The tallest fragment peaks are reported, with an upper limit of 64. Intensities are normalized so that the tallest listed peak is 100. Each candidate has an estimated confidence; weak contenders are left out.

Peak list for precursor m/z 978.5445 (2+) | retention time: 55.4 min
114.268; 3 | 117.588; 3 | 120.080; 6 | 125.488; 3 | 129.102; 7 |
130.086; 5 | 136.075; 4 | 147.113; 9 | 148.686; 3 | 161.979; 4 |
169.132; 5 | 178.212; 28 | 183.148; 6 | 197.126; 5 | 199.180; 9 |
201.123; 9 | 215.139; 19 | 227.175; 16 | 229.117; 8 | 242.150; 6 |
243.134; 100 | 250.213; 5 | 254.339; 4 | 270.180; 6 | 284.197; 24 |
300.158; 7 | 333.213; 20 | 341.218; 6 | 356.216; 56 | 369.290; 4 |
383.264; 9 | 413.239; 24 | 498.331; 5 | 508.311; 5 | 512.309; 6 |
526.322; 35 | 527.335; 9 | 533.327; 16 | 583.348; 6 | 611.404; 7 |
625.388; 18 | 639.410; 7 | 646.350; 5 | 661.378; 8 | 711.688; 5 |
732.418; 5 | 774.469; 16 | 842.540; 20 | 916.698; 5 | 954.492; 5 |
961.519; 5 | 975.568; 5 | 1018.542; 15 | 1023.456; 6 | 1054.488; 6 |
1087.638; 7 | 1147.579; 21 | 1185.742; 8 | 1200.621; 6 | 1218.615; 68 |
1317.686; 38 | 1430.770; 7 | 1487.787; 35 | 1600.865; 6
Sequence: IEIIGLVAEEDLQSLSVK
Assignment confidence: fairly confident
Error: -4.2 ppm
Share of listed intensity explained: 75%
Bond coverage: 13 of 17
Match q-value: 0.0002
Order not shown by the fragments: I1-E2, E10-D11, S14-L15, S16-V17
Fragment ions:
147.11,y1
333.21,y3
533.33,y5
661.38,y6
774.47,y7
1018.54,y9
1147.58,y10
1218.62,y11
1317.69,y12
1430.77,y13
1487.79,y14
1600.87,y15
243.13,b2
356.22,b3
526.32,b5
639.41,b6
129.10,y1-H2O
130.09,y1-NH3
508.31,b5-H2O
215.14,a2
498.33,a5
611.40,a6
199.18,int(II-CO)
201.12,int(SL)
227.18,int(II)
229.12,int(DL)
242.15,int(LQ)
270.18,int(GLV)
284.20,int(IIG)
300.16,int(VAE)
341.22,int(GLVA)
383.26,int(IGLV)
413.24,int(EIIG)

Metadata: Conditions of this sample: run type: standard; material: synthetic tryptic peptide pool. MS2 spectra: HCD, acquired on Orbitrap Fusion ETD. These are synthetic peptides, not a digest.